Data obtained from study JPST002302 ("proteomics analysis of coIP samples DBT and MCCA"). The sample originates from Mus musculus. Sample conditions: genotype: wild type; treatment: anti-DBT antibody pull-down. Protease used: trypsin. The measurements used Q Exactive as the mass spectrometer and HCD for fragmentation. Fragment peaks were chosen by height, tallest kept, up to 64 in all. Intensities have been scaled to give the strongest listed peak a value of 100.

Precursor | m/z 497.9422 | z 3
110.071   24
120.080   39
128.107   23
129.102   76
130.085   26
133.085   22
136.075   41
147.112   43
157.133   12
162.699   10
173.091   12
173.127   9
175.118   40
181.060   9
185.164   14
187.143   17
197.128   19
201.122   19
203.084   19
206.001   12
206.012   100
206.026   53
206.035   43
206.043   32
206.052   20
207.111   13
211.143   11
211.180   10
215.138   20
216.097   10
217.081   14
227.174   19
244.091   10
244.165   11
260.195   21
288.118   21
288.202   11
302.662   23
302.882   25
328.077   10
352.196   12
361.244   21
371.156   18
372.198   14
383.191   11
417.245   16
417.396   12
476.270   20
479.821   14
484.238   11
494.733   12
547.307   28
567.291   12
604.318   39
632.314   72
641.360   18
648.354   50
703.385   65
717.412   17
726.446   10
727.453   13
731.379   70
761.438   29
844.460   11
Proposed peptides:
- SQRPYVLTADTLK, near certain, 99%
Precursor error: -3.0 ppm | Matched intensity: 42% | Bond coverage: 10 of 12 | Protein: Collagen alpha-3(VI) chain (Col6a3, E9PWQ3) | Position in protein: 1916-1928 | Measured neutral mass: 1490.805 Da
Fragment assignments: y1-H2O = 129.10 | y1-NH3 = 130.09 | imm(Y) = 136.08 | y1 = 147.11 | b2 = 216.10 | y2 = 260.20 | int(TAD) = 288.12 | y3 = 361.24 | b3 = 372.20 | y4 = 476.27 | y5 = 547.31 | a5 = 604.32 | b5 = 632.31 | y6 = 648.35 | a6 = 703.39 | b6 = 731.38 | y7 = 761.44 | b7 = 844.46